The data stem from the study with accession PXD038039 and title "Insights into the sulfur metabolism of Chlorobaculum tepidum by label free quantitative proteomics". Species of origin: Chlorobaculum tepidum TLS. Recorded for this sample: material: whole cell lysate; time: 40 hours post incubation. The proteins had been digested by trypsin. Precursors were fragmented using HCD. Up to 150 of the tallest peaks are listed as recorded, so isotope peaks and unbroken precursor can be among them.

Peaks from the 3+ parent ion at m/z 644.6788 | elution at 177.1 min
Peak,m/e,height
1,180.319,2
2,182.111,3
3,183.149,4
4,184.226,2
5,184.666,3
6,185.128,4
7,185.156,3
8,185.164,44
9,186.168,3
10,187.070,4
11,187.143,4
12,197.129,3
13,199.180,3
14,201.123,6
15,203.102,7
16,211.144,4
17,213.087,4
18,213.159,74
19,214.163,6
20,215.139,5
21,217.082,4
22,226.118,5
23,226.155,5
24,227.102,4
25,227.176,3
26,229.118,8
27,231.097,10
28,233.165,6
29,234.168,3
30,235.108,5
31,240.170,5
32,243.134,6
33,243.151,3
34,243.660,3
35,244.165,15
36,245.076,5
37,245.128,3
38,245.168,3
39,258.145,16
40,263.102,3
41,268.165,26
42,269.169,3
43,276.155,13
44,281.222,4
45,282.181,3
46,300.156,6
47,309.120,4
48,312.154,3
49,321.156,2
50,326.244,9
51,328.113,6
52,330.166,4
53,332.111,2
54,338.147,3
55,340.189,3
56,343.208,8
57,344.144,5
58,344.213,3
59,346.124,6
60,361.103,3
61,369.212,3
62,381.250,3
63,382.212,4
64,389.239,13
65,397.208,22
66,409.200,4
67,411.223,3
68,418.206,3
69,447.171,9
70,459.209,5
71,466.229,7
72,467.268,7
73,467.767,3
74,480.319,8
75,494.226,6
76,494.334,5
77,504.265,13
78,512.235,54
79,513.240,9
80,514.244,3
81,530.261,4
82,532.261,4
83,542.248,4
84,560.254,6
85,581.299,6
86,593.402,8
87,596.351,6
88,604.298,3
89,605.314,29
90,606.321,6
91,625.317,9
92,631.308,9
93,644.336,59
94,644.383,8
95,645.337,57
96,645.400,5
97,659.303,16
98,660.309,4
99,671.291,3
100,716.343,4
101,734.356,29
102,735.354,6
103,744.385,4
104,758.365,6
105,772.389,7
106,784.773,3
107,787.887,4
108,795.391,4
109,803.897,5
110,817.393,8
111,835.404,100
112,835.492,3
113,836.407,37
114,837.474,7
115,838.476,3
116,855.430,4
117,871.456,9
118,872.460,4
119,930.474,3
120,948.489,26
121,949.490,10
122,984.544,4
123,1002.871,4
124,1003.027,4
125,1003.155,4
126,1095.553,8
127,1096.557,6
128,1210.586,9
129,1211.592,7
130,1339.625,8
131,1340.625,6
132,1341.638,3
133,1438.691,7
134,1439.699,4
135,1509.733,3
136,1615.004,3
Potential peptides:
#1 VLIPAVEDFITETDLEK (prob. 0.99)
Formula: C88H142N18O30; Calculated monoisotopic mass: 1931.0139 Da; Mass error: +0.3 ppm; Backbone bonds with an ion: 14 of 16; Precursor neutral mass: 1931.015 Da; Order not fixed by the main ion series: V1-L2, E16-K17
Explained peaks: {"183.149": "int. IP-CO", "185.164": "a2", "186.168": "a2 13C", "187.143": "int. IT-CO", "197.129": "int. IT-H2O", "199.180": "int. LI-CO", "201.123": "int. VE-CO", "203.102": "int. TE-CO", "211.144": "int. IP", "213.087": "int. TE-H2O", "213.159": "b2", "214.163": "b2 13C", "215.139": "int. IT", "217.082": "int. TD", "227.176": "int. LI", "229.118": "int. VE", "231.097": "int. TE", "235.108": "int. DF-CO", "243.134": "int. LE", "245.076": "int. ED", "258.145": "y2-H2O", "263.102": "int. DF", "268.165": "int. PAV", "269.169": "int. PAV 13C", "276.155": "y2", "282.181": "int. IPA", "300.156": "int. AVE", "312.154": "int. TDL-H2O", "326.244": "b3", "328.113": "int. ETD-H2O", "330.166": "int. TDL", "344.144": "int. VED", "346.124": "int. ETD", "381.250": "int. IPAV", "389.239": "y3", "397.208": "int. PAVE", "409.200": "y7-H2O 2+", "418.206": "y7 2+", "447.171": "int. TETD", "459.209": "int. ETDL", "494.334": "b5", "504.265": "y4", "512.235": "int. PAVED", "513.240": "int. PAVED 13C", "514.244": "int. PAVED 13C2", "593.402": "b6", "605.314": "y5", "606.321": "y5 13C", "659.303": "int. PAVEDF", "660.309": "int. PAVEDF 13C", "716.343": "y6-H2O", "734.356": "y6", "735.354": "y6 13C", "803.897": "y14 2+", "817.393": "y7-H2O", "835.404": "y7", "836.407": "y7 13C", "837.474": "b8", "838.476": "b8 13C", "930.474": "y8-H2O", "948.489": "y8", "949.490": "y8 13C", "984.544": "b9", "1095.553": "y9", "1096.557": "y9 13C", "1210.586": "y10", "1211.592": "y10 13C", "1339.625": "y11", "1340.625": "y11 13C", "1341.638": "y11 13C2", "1438.691": "y12", "1439.699": "y12 13C", "1509.733": "y13"}